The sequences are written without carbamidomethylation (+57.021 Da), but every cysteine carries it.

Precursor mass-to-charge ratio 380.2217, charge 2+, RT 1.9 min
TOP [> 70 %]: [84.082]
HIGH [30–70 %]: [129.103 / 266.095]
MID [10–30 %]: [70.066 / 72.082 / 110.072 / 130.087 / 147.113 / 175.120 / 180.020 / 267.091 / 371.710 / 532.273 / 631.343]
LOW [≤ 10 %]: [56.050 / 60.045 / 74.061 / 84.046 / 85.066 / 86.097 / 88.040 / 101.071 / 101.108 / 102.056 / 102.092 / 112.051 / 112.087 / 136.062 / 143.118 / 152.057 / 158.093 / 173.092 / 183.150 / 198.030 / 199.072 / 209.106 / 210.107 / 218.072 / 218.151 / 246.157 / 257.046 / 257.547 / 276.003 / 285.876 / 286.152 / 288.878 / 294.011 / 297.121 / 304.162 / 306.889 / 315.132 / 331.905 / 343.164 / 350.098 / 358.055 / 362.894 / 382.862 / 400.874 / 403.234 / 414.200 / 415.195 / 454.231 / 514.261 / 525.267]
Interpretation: KVENAAK
Estimated probability: 99%
Mods: none | Molecular formula: C32H58N10O11 | Precursor mass error: +0.3 ppm | Intensity explained: 57% | Backbone bonds with an ion: 5 of 6 | From protein: Spliceosome-associated protein CWC27 homolog (CWC27, Q6UX04) | Position in protein: 334-340 | Protein's organism: Homo sapiens | Measured neutral mass: 758.429 Da | Order taken from the database: N4-A5
Ion assignments:
147.113 → y1
218.151 → y2
403.234 → y4
532.273 → y5
631.343 → y6
129.103 → y1-H2O
130.087 → y1-NH3
514.261 → y5-H2O
454.231 → b4-NH3
525.267 → b5-NH3
101.108 → a1
371.710 → prec-NH3++
297.121 → ENA-H2O internal
315.132 → ENA internal
343.164 → VEN internal
414.200 → VENA internal
72.082 → imm(V)
84.046 → imm(E-H2O)
84.082 → imm(K-NH3)
102.056 → imm(E)

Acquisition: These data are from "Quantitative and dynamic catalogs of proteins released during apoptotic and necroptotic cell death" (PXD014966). Organism of origin: Homo sapiens. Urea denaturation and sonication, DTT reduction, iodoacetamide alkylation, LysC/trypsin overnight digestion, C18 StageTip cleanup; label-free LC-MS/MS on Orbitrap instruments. Sample details: time: 3 h; method: label-free. Digested with trypsin. Fragmentation used: HCD.